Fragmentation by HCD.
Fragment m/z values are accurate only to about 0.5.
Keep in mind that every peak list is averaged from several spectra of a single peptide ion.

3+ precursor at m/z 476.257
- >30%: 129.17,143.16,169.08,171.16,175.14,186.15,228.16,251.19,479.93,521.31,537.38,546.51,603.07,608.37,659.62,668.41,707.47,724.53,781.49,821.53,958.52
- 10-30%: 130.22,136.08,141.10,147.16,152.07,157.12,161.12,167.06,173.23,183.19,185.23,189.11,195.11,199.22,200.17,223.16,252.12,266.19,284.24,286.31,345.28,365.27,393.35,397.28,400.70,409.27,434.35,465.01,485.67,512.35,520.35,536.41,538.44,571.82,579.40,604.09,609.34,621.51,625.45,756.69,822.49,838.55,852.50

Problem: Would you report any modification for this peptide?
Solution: Nope.

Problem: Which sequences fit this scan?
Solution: GQGIIHNVAQYAR
Chance of being right: 99%
Other candidates: n/a

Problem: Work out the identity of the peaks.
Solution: 136.08 (immonium Y), 157.12 (y1-H2O), 169.08 (b2-NH3), 175.14 (y1), 186.15 (b2), 228.16 (y2-H2O), 409.27 (y3), 479.93 (y8++), 536.41 (y9++), 537.38 (y4), 608.37 (y5), 609.34 (y5 isotope), 621.51 (y11++), 707.47 (y6), 821.53 (y7), 822.49 (y7 isotope), 958.52 (y8)

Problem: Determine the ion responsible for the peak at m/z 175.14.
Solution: Assignment for m/z 175.14: y1, i.e. the last residue (R), charge 1+.

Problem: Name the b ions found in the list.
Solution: b2.

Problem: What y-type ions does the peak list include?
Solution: y1, y3, y4, y5, y6, y7, y8, y9 and y11.